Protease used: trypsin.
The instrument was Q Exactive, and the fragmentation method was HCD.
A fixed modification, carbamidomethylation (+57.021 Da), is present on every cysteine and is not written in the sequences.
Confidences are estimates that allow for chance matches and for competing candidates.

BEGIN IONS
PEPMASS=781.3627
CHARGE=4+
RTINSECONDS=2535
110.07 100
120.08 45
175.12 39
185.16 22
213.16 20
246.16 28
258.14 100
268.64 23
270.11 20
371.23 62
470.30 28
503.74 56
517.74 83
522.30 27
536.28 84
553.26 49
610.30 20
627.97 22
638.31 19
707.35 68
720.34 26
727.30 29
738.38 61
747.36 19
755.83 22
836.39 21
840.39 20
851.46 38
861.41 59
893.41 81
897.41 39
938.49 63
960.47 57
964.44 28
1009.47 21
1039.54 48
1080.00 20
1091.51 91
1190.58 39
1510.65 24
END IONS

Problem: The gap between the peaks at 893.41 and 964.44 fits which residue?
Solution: The difference is 71.03, which corresponds to alanine (A), residue mass 71.04.

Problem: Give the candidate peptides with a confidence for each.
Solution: (pyro)-QTFTHEIGHALGLSHPGDYNAGEGNPTYR 99%

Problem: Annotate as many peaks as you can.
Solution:
110.07	imm(H)
120.08	imm(F)
175.12	y1+
258.14	GLS internal
268.64	y4++
270.11	PGD internal
371.23	LGLS internal
517.74	b9++
536.28	y4+
553.26	b10++
627.97	b18+++
638.31	b12++
707.35	y6+
720.34	b20+++
727.30	b6+
755.83	y14++
836.39	y7+
840.39	b7+
893.41	y8+
897.41	b8+
964.44	y9+
1009.47	y19++
1080.00	b20++
1510.65	y14+